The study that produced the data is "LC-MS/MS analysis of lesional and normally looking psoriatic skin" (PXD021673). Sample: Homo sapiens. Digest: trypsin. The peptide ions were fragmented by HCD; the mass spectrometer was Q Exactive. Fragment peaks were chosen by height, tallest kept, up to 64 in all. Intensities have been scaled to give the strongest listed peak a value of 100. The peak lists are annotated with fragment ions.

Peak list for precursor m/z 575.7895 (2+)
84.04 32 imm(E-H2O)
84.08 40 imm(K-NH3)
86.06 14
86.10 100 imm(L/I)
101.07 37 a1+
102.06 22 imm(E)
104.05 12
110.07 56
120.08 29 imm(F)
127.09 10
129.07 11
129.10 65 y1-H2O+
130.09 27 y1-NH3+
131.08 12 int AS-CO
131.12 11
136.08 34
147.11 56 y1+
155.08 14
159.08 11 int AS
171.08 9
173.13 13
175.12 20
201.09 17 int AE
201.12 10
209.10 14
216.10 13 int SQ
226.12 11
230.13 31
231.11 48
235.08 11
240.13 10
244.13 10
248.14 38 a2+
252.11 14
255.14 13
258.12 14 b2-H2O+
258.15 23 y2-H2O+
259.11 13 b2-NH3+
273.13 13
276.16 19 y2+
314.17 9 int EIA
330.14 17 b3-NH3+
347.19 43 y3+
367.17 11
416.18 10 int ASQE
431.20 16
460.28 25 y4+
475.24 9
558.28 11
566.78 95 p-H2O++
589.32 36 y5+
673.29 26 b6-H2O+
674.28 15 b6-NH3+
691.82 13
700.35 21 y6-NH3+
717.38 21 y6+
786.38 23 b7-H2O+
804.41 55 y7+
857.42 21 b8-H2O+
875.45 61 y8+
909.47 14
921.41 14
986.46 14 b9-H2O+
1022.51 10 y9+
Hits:
* QFASQEIAEK (tentative)
* QFASQELAEK (tentative)
These differ only by I and L, which have the same mass.